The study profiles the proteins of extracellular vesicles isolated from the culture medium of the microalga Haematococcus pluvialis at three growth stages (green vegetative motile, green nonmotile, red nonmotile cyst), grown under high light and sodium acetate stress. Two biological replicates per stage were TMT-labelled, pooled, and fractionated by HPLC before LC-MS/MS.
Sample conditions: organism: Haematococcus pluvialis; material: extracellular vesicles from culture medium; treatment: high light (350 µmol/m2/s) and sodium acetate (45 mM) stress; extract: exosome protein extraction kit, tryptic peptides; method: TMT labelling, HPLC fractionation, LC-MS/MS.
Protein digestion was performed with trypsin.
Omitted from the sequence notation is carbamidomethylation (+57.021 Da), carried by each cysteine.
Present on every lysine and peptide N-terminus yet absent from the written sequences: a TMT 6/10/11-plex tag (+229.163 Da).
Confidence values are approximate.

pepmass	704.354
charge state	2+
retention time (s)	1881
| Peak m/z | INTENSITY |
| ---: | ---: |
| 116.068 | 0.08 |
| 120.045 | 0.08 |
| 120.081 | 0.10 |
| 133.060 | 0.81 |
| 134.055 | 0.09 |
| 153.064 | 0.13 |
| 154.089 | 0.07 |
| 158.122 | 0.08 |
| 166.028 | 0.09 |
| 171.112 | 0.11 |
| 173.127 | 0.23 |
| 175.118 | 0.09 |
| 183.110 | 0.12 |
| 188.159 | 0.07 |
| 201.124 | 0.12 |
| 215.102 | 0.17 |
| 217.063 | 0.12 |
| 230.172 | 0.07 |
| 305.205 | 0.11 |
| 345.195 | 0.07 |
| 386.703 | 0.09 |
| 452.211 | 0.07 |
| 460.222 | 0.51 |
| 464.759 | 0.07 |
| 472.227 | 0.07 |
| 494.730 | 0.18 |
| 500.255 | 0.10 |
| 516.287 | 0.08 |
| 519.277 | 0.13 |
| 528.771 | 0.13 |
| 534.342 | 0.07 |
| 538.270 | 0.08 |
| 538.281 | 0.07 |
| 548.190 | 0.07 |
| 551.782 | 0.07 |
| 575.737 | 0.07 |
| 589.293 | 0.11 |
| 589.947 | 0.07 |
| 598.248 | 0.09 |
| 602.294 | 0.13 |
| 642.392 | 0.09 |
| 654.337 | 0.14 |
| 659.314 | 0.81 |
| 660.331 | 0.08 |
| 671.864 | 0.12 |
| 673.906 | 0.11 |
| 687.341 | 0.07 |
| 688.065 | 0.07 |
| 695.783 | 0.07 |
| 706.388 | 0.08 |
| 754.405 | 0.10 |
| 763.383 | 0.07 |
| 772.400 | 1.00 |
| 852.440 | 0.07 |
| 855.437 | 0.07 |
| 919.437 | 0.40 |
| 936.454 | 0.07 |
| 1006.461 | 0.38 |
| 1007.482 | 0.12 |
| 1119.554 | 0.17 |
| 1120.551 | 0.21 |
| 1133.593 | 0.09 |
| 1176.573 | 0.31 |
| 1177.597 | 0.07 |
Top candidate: NEEGIM[Oxidation]SLGVN (prob. 99%)
Calculated mass: 1406.6914 Da; Bond coverage: 8 of 10; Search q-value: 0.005; From protein: Chromate transporter (HaLaN_25973, A0A6A0A4S4); Protein positions: 15-25; Observed mass: 1406.693 Da; Termini: one end was not made by the enzyme
What each peak is:
mz,ion
133.06,y1
171.11,int. GI
173.13,int. SL-CO
183.11,int. SL-H2O
201.12,int. SL
215.10,y2-NH3
602.29,b3
659.31,b4
772.40,b5
855.44,b6-CH4SO
919.44,b6
1006.46,b7
1119.55,b8
1120.55,b8 M+1
1176.57,b9